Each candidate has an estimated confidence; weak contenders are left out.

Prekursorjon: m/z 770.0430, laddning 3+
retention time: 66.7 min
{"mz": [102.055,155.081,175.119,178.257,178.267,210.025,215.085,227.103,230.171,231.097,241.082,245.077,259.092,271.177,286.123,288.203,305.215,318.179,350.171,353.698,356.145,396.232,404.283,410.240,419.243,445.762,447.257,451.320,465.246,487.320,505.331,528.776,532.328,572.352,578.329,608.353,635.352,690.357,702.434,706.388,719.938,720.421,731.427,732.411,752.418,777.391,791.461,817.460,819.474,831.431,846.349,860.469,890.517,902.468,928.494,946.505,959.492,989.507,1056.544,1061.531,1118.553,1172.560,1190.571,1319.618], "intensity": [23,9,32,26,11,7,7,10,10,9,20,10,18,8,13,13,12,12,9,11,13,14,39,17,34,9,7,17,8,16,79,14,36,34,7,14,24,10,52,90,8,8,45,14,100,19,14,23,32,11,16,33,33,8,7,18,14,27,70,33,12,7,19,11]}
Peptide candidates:
1. (tmtpro)-VTPEEEEEDEDGIIMIR, probability 99%
Matched intensity: 43%
Cleavages seen: 14 of 16
Protein match: Sodium/hydrogen exchanger 1 (Slc9a1, Q61165)
Protein positions: 754-770
Neutral mass: 2307.107 Da
Peak identities: 102.055 imm(E), 175.119 y1+, 271.177 y2-NH3+, 288.203 y2+, 305.215 tag ion, 356.145 internal-PEE, 404.283 b1+, 419.243 y3+, 465.246 y8-NH3++, 487.320 b2-H2O+, 505.331 b2+, 532.328 y4+, 702.434 y6+, 731.427 b4+, 817.460 y7+, 860.469 b5+, 928.494 y8-H2O+, 946.505 y8+, 989.507 b6+, 1061.531 y9+, 1118.553 b7+, 1172.560 y10-H2O+, 1190.571 y10+, 1319.618 y11+
Looks chimeric with: (tmtpro)-C(cam)IGAIAMTEPGAGSDLQGVR, charge 3, m/z 769.73; its peaks: 572.352 y5+, 578.329 b2+, 635.352 b3+, 706.388 b4+, 819.474 b5+, 831.431 y8+, 902.468 y9+, 959.492 y10+, 1056.544 y11+

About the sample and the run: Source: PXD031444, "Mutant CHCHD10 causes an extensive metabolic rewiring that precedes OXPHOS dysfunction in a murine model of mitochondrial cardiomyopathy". organism=Mus musculus. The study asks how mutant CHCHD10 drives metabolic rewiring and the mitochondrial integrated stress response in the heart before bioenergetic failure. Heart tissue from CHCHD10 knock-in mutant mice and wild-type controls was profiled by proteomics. Sample conditions: material: heart. The proteins were cleaved with trypsin. Precursors were fragmented using HCD; instrument: Orbitrap Fusion Lumos.